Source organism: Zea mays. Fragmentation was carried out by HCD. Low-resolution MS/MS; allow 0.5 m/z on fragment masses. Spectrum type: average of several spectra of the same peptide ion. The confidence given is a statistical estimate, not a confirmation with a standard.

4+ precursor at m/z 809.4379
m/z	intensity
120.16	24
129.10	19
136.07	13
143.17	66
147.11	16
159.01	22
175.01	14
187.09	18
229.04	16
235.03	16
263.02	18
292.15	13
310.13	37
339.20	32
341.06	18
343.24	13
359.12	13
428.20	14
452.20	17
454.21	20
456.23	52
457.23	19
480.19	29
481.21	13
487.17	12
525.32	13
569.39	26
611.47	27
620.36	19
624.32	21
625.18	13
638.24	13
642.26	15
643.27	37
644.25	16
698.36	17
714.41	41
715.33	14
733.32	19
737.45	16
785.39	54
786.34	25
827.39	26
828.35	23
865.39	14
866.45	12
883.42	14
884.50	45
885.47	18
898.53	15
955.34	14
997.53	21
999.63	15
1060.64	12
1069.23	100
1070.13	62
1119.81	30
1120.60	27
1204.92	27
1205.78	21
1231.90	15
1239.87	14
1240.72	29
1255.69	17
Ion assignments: 120.16 (immonium F), 136.07 (immonium Y), 143.17 (a2), 147.11 (y1), 292.15 (y2-H2O), 310.13 (y2), 452.20 (b5-H2O), 480.19 (y4), 624.32 (b7-H2O), 642.26 (b7), 643.27 (y5), 644.25 (y5 isotope), 714.41 (y6), 715.33 (y6 isotope), 737.45 (b8-H2O), 827.39 (y7), 865.39 (b10-H2O or y24+++), 883.42 (b10), 898.53 (y8), 999.63 (y9), 1060.64 (y19-H2O++), 1069.23 (y19++), 1204.92 (b24++ or y22++), 1240.72 (y23++)
Shortlist:
- AVLDAATIAGLTPLQ[Deamidated]LFHETTATALAYGIYK (probable, 90%)
Elemental formula: C150H236N34O45
Explained intensity: 42%
Bond coverage: 12 of 30
Residues the ladder does not order: A1-T7, A9-G10, L11-T12, P13-A22, G28-I29